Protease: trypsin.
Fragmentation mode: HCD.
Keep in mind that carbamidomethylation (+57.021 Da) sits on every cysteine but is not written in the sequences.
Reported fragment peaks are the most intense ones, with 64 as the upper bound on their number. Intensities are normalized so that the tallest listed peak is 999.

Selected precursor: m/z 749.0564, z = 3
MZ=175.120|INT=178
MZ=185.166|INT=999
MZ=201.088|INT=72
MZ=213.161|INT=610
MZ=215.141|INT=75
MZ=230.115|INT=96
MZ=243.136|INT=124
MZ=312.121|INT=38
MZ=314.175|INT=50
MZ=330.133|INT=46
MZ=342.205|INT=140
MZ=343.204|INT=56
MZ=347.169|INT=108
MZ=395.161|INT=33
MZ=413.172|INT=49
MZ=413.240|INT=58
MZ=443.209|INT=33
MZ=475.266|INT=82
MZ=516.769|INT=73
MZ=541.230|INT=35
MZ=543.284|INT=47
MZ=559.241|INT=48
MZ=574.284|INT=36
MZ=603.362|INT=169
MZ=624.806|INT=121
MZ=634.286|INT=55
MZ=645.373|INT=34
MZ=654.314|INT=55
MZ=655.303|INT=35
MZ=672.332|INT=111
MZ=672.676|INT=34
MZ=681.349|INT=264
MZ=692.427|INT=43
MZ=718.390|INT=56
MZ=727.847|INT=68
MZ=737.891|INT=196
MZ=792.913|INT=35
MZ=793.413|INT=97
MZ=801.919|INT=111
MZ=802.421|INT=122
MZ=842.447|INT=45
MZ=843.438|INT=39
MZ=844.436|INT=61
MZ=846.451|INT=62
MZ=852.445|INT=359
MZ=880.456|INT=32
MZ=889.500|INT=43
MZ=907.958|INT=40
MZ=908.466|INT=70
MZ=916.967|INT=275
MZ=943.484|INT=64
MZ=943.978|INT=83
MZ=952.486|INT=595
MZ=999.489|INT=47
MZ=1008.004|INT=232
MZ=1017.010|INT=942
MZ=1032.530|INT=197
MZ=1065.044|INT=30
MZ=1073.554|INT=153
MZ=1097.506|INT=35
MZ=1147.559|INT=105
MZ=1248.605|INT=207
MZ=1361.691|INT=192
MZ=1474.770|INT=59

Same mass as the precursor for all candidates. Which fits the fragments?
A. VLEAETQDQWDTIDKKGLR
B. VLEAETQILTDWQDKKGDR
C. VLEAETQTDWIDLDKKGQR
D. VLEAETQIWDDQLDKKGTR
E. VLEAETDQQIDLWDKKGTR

VLEAETQILTDWQDKKGDR, choice B.

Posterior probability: 0.99
Explained peaks: [(175.120, "y1+"), (347.169, "y3+"), (475.266, "y4+"), (603.362, "y5+"), (718.390, "y6+"), (846.451, "y7+"), (1032.530, "y8+"), (516.769, "y8++"), (1147.559, "y9+"), (574.284, "y9++"), (1248.605, "y10+"), (624.806, "y10++"), (1361.691, "y11+"), (681.349, "y11++"), (1474.770, "y12+"), (737.891, "y12++"), (801.919, "y13++"), (852.445, "y14++"), (916.967, "y15++"), (952.486, "y16++"), (1017.010, "y17++"), (1073.554, "y18++"), (213.161, "b2+"), (342.205, "b3+"), (413.240, "b4+"), (792.913, "y13-H2O++"), (793.413, "y13-NH3++"), (843.438, "y14-H2O++"), (907.958, "y15-H2O++"), (943.484, "y16-H2O++"), (943.978, "y16-NH3++"), (1008.004, "y17-H2O++"), (1065.044, "y18-NH3++"), (185.166, "a2+"), (201.088, "int EA"), (215.141, "int LT"), (230.115, "int TQ"), (243.136, "int LE"), (312.121, "int EAE-H2O"), (314.175, "int LEA"), (330.133, "int EAE"), (802.421, "y13++ M+1"), (908.466, "y15-H2O++ M+1")]